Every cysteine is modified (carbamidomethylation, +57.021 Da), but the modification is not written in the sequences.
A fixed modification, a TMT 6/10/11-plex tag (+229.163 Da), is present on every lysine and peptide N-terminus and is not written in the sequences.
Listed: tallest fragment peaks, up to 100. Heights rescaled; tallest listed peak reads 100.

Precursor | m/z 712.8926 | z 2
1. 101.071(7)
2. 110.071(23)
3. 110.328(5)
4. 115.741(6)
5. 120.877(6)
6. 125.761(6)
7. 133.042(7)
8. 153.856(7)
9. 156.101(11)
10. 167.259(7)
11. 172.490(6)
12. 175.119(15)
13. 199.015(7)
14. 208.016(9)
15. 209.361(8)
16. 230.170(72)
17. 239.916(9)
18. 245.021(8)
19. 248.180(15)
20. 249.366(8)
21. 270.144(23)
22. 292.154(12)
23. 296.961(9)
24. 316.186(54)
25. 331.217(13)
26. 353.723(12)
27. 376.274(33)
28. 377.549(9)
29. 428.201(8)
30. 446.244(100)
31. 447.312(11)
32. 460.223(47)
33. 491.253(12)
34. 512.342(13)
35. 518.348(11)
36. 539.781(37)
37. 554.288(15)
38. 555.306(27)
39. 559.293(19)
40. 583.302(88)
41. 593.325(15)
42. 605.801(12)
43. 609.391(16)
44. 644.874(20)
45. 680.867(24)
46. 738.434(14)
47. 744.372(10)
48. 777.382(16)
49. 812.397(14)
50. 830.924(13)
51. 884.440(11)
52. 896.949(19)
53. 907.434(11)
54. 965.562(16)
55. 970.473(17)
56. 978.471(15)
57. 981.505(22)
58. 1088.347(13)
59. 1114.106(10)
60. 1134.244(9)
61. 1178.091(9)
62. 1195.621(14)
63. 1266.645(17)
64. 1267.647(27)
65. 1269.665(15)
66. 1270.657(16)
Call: DDVQGYAAK
Estimated confidence: very strong
PTMs: only the fixed ones | Formula: C57[13C]8H103N13[15N]2O20 | Calculated mass: 1423.7713 Da | Backbone bonds with an ion: 7 of 8 | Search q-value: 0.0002
Interpreted peaks:
ion	m/z
whole tag	230.17
b_2	460.22
y_1	376.27
b_3	559.29
y_7	965.56
b_7	978.47
y_5	738.43
y_2	447.31
b_6	907.43
y_3	518.35
b_5	744.37
imm(Q)	101.07

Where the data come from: Biological source: Felis catus. Sample conditions: material: kidney cortex. The enzyme used for digestion was trypsin. Which instrument? Orbitrap Fusion Lumos.